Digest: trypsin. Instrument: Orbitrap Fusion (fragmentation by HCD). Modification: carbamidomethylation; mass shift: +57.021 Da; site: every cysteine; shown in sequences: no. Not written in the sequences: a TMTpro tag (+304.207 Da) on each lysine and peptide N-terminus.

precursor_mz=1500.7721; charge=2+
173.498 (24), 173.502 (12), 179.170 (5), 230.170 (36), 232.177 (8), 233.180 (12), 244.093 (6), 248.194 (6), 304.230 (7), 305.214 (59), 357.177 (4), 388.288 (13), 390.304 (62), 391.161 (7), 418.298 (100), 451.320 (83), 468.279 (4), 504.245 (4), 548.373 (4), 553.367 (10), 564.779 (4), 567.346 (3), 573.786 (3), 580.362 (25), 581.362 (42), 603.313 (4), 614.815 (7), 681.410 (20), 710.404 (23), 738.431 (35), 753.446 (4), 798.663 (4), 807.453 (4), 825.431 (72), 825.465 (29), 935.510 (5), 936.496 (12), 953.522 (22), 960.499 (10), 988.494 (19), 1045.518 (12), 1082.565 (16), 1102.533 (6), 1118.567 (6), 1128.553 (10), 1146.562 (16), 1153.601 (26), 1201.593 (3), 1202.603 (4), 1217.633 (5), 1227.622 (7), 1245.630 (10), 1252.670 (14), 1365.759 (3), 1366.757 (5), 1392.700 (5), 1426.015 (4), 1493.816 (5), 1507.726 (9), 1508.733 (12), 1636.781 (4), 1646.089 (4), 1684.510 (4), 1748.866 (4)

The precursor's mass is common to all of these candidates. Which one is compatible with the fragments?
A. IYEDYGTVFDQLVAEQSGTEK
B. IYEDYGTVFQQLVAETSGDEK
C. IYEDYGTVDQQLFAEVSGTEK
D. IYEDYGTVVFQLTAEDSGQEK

A, peptide IYEDYGTVFDQLVAEQSGTEK. Matches (b and y ions) = 22 for A, 11 for B, 13 for C and 10 for D.

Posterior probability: 0.99
Annotated peaks: y1 = 451.320, y2 = 580.362, y3 = 681.410, y4 = 738.431, y5 = 825.465, y6 = 953.522, y7 = 1082.565, y8 = 1153.601, y9 = 1252.670, y10 = 1365.759, y11 = 1493.816, b1 = 418.298, b2 = 581.362, b3 = 710.404, b4 = 825.431, b5 = 988.494, b6 = 1045.518, b7 = 1146.562, b8 = 1245.630, b9 = 1392.700, b10 = 1507.726, b12 = 1748.866, y5-H2O = 807.453, y6-H2O = 935.510, y6-NH3 = 936.496, y19-H2O++ = 1201.593, b7-H2O = 1128.553, b8-H2O = 1227.622, a1 = 390.304, a2 = 553.367, a5 = 960.499, a7 = 1118.567, a8 = 1217.633, int DQ = 244.093, int DQL = 357.177, int FDQ = 391.161, int FDQL = 504.245, whole tag = 305.214, y10 M+1 = 1366.757, b10 M+1 = 1508.733